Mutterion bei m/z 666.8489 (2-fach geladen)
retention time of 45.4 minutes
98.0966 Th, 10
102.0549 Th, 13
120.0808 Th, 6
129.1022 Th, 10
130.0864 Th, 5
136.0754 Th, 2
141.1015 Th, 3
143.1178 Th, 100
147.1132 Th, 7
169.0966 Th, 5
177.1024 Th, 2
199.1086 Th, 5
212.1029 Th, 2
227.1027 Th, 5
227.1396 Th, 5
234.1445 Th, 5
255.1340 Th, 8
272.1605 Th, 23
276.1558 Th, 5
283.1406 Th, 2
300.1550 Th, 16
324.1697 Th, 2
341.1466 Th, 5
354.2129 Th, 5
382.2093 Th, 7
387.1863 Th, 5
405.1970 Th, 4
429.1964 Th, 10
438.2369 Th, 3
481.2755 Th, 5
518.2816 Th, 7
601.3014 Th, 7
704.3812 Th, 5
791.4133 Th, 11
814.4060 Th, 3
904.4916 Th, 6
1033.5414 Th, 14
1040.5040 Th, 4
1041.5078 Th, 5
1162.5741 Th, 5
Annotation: 102.0549: imm E | 129.1022: y1-H2O+ | 130.0864: y1-NH3+ | 143.1178: a1+ | 147.1132: y1+ | 272.1605: a2+ | 276.1558: y2+ | 300.1550: b2+ | 387.1863: y3-H2O+ | 405.1970: y3+ | 429.1964: b3+ | 518.2816: y4+ | 704.3812: y6+ | 791.4133: y7+ | 904.4916: y8+ | 1033.5414: y9+ | 1162.5741: y10+
Proposed sequence: [+57.0215]-LEEISSVIEEK
Certainty: medium, 80%
Alternative assignments: something else [very low, 20%]
Observed mass: 1331.683 Da

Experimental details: Sample details: organism: Helicobacter pylori. Protease: trypsin.